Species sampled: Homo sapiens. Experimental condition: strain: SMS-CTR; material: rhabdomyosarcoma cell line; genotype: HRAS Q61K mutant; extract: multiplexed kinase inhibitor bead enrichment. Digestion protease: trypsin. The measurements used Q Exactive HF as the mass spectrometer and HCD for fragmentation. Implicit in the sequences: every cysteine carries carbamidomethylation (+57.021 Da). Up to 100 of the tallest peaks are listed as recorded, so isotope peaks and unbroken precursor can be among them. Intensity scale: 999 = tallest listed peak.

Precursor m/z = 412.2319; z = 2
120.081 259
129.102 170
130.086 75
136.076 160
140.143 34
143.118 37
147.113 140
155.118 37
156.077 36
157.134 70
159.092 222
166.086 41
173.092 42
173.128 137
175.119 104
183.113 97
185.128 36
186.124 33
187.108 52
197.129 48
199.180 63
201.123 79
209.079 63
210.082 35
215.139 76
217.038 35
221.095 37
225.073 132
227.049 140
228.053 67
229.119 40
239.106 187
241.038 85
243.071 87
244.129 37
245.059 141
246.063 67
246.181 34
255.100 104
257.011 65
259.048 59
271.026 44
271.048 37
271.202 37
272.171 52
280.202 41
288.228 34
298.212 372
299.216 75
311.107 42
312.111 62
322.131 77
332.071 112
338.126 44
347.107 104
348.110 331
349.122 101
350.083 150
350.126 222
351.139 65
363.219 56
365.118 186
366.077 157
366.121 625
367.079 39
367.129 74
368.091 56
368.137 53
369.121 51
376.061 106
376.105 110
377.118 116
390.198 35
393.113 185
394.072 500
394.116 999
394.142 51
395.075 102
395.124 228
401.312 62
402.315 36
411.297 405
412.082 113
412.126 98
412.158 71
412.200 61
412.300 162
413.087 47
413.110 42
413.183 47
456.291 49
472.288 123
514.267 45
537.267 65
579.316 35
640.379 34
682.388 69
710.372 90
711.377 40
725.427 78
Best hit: none found
Measured neutral mass: 822.449 Da